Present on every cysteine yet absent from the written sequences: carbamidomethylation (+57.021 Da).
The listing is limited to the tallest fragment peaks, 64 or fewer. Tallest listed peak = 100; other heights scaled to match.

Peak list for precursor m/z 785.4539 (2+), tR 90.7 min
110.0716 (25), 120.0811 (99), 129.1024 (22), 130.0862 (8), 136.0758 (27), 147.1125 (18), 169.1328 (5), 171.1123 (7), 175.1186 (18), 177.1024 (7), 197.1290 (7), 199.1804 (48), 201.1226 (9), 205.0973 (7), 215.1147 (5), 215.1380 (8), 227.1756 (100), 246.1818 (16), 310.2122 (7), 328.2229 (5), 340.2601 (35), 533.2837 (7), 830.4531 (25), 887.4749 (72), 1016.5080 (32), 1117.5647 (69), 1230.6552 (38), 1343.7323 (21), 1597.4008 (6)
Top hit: LLILTEGPTVWTAR
How sure: almost certain
Runners-up: none
Formula: C73H120N18O20
Calculated monoisotopic mass: 1568.8926 Da
Error: +0.4 ppm
Share of listed intensity explained: 67%
Bond coverage: 8 of 13
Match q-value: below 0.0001
Observed mass: 1568.893 Da
Order not fixed by the main ion series: P8-V10, W11-A13
Annotated peaks: 175.1186 is y1+, 197.1290 is internal-LT-H2O, 199.1804 is a2+, 201.1226 is internal-TV, 215.1380 is internal-LT, 227.1756 is b2+, 310.2122 is internal-ILT-H2O, 328.2229 is internal-ILT, 340.2601 is b3+, 533.2837 is y4+, 830.4531 is y7+, 887.4749 is y8+, 1016.5080 is y9+, 1117.5647 is y10+, 1230.6552 is y11+, 1343.7323 is y12+

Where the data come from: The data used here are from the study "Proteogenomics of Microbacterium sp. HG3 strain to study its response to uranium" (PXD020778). The biological source of the sample is Microbacterium sp. Sample details: strain: HG3. The sample was digested using trypsin. For these measurements the instrument was Q Exactive HF.